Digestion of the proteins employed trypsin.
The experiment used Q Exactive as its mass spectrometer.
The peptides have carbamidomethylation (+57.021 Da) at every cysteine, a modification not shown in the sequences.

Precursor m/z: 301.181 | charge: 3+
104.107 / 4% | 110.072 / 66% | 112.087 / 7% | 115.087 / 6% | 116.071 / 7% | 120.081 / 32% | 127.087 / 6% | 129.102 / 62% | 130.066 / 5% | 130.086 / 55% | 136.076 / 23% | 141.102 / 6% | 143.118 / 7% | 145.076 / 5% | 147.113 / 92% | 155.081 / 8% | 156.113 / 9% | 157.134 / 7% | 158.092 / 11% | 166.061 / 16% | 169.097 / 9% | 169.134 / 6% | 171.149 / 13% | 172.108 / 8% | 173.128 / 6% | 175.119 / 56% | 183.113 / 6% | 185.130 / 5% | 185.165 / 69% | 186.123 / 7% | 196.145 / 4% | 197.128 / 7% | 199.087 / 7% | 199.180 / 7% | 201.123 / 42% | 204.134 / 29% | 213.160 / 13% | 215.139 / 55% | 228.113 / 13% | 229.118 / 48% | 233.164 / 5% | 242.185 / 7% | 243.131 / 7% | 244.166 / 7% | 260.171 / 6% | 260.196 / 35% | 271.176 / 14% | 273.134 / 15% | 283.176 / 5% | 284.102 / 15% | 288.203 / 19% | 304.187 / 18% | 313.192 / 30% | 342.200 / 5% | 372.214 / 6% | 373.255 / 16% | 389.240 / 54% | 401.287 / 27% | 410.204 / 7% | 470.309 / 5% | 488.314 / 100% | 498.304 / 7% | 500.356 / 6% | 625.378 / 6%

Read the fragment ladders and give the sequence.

The precursor, m/z 301.181 with charge state 3+, has neutral mass 900.521 Da.

Take water plus a proton (19.018) as the start and read the y series from the C-terminus:
y1 175.119: +156.101 = R
y2 288.203: +113.084 = L/I
y3 401.287: +113.084 = L/I
y4 488.314: +87.027 = S
y5 625.378: +137.064 = H
End of the y ladder to MH+: 276.15 = perhaps L/I + Y (order unknown)

So far the sequence reads {276.15}HSLLR, with masses in place of the unread parts. Read L as L or I.

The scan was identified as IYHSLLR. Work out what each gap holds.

276.15: IY, 276.147 by calculation
Total: 900.518 Da calculated, 900.521 Da from the precursor.

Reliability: 99%
Peak labels:
110.072,immonium H
112.087,immonium R-NH3
136.076,immonium Y
158.092,y1-NH3
175.119,y1
271.176,y2-NH3
288.203,y2
304.187,y5-H2O++
313.192,y5++
401.287,y3
470.309,y4-H2O
488.314,y4
625.378,y5